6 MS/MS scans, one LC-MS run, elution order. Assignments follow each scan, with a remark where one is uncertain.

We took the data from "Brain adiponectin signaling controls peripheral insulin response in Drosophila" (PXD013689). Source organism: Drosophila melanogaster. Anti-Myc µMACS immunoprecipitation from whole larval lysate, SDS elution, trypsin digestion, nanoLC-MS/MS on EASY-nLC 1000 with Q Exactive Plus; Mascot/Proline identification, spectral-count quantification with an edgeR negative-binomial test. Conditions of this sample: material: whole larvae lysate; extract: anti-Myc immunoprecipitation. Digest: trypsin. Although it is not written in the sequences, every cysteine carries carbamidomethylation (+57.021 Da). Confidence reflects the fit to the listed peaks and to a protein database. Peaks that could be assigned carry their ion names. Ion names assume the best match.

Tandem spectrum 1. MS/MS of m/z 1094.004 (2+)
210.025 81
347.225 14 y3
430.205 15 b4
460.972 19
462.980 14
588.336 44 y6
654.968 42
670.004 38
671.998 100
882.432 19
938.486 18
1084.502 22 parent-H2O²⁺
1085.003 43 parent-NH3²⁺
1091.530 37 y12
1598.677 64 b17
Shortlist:
1. SRADASSGFTDGSASSNPSGSLK at M+1 - 0.60
Neutral mass: 2185.993 Da (M+1 peak)

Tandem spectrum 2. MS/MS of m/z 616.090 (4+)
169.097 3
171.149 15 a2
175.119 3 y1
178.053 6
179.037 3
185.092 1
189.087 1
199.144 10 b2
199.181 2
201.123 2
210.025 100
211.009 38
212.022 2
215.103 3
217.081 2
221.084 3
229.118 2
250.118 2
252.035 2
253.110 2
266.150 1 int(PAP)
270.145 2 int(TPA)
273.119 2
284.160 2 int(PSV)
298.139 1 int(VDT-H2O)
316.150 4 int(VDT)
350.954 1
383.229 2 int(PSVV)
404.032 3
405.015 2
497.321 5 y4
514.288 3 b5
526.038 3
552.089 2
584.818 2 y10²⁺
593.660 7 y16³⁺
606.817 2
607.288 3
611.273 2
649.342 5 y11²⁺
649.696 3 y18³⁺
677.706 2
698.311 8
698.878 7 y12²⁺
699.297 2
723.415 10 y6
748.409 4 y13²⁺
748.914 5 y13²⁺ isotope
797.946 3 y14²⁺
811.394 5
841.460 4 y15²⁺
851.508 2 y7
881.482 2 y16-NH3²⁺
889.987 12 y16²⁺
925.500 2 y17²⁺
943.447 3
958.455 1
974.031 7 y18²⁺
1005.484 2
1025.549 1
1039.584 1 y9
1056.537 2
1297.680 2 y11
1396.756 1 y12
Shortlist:
1. VVVDTPAPSVVVEETSKPEPKPR at M+1 - 0.99
Mods: none
Explained intensity: 36%
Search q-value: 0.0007
Organism: Drosophila melanogaster
Neutral mass: 2460.331 Da (M+1 peak)

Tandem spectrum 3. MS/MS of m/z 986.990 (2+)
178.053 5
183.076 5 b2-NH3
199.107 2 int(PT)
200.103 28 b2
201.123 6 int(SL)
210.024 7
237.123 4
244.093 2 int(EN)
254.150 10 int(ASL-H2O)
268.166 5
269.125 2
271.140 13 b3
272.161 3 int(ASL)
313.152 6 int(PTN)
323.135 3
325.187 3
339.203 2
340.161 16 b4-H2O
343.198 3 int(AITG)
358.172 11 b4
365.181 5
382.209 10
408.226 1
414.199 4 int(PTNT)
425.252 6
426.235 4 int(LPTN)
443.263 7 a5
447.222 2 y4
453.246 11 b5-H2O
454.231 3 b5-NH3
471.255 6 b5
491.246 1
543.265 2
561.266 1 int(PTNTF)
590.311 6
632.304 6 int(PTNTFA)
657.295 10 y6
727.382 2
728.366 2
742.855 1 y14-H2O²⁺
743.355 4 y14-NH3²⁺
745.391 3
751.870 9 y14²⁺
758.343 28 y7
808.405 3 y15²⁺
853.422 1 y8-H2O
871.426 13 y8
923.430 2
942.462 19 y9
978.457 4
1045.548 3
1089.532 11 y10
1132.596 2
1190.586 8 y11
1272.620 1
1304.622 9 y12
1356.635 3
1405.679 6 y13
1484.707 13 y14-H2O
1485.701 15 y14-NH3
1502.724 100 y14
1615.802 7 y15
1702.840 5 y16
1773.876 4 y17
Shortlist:
1. AQASLPTNTFAITGH[+15.9949]GENK - 0.70
Neutral mass: 1971.965 Da

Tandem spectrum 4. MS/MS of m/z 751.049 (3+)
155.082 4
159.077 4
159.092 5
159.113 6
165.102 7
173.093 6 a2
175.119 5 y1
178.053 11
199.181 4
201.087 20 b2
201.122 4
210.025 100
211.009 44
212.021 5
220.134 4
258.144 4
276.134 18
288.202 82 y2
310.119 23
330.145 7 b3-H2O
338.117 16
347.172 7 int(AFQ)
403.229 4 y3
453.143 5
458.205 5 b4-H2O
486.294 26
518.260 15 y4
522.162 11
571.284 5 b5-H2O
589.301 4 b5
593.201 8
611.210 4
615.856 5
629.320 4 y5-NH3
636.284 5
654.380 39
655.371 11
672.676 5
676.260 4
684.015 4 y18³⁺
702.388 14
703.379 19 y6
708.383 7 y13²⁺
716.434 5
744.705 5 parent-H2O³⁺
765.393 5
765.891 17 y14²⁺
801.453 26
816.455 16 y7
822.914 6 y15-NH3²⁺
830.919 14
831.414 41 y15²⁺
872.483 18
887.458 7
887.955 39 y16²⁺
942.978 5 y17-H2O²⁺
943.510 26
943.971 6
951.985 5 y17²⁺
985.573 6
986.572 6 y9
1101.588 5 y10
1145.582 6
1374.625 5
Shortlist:
1. EAFQLMDADKDGIIGKN[+0.9840]DLR at M+1 - 0.90
Mods: deamidation on N17
Explained intensity: 39%
Organism: Drosophila melanogaster
Neutral mass: 2250.125 Da (M+1 peak)

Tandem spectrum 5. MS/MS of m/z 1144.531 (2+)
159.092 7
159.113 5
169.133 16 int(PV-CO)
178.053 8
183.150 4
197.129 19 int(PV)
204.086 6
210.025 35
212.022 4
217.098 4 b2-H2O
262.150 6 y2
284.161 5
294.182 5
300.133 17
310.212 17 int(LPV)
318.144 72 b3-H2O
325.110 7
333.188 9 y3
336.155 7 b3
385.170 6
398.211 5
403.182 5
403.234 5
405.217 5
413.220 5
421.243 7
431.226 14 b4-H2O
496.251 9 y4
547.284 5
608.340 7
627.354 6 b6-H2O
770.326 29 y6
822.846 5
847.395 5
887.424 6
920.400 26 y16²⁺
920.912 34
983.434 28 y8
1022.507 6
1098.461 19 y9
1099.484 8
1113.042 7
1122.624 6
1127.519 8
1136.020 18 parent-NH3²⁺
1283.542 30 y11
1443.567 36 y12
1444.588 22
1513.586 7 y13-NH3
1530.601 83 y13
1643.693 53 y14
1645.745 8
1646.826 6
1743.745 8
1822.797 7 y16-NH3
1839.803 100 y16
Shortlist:
1. FSTLPVLSCGQN[+0.9840]NVCNYASR - 0.98
Mods: deamidation on N12
Explained intensity: 69%
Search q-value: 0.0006
Neutral mass: 2287.047 Da

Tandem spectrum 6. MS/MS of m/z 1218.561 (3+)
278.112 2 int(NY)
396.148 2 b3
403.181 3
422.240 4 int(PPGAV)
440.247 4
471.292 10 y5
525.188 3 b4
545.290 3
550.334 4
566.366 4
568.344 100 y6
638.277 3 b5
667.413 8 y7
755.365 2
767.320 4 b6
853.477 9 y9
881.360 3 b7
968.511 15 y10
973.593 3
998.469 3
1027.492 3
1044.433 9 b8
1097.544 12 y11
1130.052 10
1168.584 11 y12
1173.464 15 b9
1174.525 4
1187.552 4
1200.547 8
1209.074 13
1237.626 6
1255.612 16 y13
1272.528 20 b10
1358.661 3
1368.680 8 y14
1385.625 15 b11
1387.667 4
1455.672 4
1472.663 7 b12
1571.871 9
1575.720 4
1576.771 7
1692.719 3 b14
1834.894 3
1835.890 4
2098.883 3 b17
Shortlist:
1. EEHELENYEVLSGYNYEWLSAEN[+0.9840]GEVPPGAVK at M+1 - 0.90
Mods: deamidation on N23
Explained intensity: 71%
Organism: Drosophila melanogaster
Neutral mass: 3652.661 Da (M+1 peak)